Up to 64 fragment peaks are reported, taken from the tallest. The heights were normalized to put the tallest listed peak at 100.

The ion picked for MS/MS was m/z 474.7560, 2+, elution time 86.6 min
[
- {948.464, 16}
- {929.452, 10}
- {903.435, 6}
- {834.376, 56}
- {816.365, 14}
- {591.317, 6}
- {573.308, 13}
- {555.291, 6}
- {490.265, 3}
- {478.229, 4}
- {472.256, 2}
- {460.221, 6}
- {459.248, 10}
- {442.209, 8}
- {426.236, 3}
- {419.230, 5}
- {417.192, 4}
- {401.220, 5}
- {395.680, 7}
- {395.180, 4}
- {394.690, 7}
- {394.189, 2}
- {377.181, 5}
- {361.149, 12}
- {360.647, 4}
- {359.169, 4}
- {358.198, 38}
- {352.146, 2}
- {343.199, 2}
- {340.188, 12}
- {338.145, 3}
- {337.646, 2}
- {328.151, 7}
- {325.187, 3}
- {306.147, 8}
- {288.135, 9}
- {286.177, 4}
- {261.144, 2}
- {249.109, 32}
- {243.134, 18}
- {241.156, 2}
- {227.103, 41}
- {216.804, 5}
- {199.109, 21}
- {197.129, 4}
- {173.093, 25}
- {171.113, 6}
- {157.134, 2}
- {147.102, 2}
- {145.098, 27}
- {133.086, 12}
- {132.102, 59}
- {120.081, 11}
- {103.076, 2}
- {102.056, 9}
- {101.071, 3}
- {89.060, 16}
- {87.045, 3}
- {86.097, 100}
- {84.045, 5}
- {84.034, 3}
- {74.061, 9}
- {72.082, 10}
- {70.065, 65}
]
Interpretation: TAIGFTPEL (0.99)
Mods: none
Formula: C44H69N9O14
Bonds covered: 7 of 8
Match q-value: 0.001
Protein: Popeye domain-containing protein 1 (POPDC1, Q8NE79)
Organism: Homo sapiens
Precursor neutral mass: 947.497 Da
Interpreted peaks:
| m/z | ion |
|---|---|
| 70.065 | immonium P |
| 74.061 | a1 |
| 84.045 | immonium E-H2O |
| 86.097 | immonium L/I |
| 102.056 | immonium E |
| 120.081 | immonium F |
| 132.102 | y1 |
| 145.098 | a2 |
| 171.113 | internal IG |
| 173.093 | b2 |
| 199.109 | internal TP |
| 227.103 | internal PE |
| 243.134 | y2-H2O |
| 261.144 | y2 |
| 286.177 | b3 |
| 288.135 | internal GFT-H2O |
| 306.147 | internal GFT |
| 325.187 | b4-H2O |
| 328.151 | internal TPE |
| 340.188 | y3-H2O |
| 343.199 | b4 |
| 358.198 | y3 |
| 419.230 | internal IGFT |
| 459.248 | y4 |
| 472.256 | b5-H2O |
| 490.265 | b5 |
| 573.308 | b6-H2O |
| 591.317 | b6 |

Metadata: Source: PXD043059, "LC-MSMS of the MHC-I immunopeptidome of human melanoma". Taxonomy: Homo sapiens. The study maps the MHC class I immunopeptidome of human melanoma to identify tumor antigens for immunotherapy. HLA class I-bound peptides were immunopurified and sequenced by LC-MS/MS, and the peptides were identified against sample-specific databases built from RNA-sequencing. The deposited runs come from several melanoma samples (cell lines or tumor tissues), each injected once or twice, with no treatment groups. Protease digestion: not performed. Measured on orbitrap.